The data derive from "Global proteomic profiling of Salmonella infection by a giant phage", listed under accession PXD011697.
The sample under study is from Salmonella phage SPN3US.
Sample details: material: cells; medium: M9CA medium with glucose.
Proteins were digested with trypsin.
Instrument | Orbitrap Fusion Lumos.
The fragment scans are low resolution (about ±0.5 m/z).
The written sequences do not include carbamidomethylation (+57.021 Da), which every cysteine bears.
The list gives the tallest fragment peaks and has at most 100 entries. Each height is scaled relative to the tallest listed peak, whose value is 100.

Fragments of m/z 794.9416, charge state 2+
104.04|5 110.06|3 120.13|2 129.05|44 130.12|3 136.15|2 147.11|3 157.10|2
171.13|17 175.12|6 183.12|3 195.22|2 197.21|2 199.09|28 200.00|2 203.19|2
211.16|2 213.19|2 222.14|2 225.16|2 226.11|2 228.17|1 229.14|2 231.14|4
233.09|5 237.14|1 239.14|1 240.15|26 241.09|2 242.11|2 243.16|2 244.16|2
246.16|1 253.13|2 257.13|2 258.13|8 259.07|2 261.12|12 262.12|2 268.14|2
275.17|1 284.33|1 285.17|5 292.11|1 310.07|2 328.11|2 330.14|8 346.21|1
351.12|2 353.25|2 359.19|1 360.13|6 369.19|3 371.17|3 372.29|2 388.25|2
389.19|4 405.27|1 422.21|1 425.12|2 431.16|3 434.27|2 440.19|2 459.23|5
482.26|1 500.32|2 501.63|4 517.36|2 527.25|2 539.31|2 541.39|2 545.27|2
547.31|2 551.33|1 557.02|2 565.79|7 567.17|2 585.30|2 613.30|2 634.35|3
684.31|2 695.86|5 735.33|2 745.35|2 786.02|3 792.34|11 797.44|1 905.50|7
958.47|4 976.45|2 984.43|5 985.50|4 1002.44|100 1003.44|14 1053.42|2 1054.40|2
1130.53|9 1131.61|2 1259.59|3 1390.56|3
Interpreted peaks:
y1 175.12
y5 547.31
y6 634.35
y7 735.33
y8 792.34
y9 905.50
y10 1002.44
y11 1130.53
y11++ 565.79
y12 1259.59
y13++ 695.86
b2 199.09
b3 330.14
b4 459.23
y2-H2O 244.16
y10-H2O 984.43
a2 171.13
a4 431.16
prec-H2O++ 786.02
imm M 104.04
y10 isotope 1003.44
y11 isotope 1131.61
Proposed peptide: VVMEKPLGTSLATSR
Estimated probability: 99%
Other candidates: none in contention
Modifications: none
Precursor mass error: +2.0 ppm
Share of listed intensity explained: 50%
Cleavages seen: 10 of 14
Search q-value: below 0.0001